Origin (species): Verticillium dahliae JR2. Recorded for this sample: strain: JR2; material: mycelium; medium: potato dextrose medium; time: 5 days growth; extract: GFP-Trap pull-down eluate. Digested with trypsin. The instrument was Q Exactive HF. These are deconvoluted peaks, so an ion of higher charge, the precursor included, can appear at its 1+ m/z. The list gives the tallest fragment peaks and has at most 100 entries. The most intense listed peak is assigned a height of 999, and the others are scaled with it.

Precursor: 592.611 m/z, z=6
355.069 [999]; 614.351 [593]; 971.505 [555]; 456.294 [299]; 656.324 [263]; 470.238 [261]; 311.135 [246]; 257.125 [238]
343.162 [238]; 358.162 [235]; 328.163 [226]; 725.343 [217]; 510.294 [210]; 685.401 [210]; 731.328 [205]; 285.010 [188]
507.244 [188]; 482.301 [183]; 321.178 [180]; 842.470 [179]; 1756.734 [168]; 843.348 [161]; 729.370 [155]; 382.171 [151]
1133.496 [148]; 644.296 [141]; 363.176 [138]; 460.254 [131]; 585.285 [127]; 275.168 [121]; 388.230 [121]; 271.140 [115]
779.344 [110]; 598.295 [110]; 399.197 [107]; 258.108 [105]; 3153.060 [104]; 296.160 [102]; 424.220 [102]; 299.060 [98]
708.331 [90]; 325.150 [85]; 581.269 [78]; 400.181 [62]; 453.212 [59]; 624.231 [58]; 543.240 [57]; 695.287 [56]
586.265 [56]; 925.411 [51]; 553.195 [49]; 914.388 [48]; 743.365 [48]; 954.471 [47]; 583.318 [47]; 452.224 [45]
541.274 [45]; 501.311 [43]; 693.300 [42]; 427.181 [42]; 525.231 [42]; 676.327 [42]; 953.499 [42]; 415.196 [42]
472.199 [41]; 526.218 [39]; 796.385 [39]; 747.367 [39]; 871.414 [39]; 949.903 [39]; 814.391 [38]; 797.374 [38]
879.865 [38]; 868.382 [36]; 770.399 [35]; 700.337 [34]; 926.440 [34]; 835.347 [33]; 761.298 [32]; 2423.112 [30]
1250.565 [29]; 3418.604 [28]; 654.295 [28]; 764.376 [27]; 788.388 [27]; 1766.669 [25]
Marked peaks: 257.125 -> internal-AAGG, 271.140 -> internal-QAA, 321.178 -> y3, 328.163 -> internal-AQQ, 343.162 -> internal-DLN, 358.162 -> b3, 399.197 -> internal-AQQA, 472.199 -> internal-EDLN, 507.244 -> y5, 585.285 -> b5, 644.296 -> y6, 656.324 -> b6, 693.300 -> y13++, 725.343 -> b7-H2O, 731.328 -> y7, 743.365 -> b7, 796.385 -> b8-H2O, 797.374 -> b8-NH3, 814.391 -> b8, 843.348 -> y17++, 868.382 -> y8, 914.388 -> y19++, 925.411 -> y9, 949.903 -> y20++, 1133.496 -> y11, 1756.734 -> y18
Ranking:
1) IEDLNASAQQAAAQQLAAAGGADHDHAGHSHGESSK	fairly high
Mods: none | Molecular formula: C144H224N50O56 | Monoisotopic mass: 3549.6217 Da | Intensity explained: 32% | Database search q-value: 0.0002 | Neutral mass: 3549.622 Da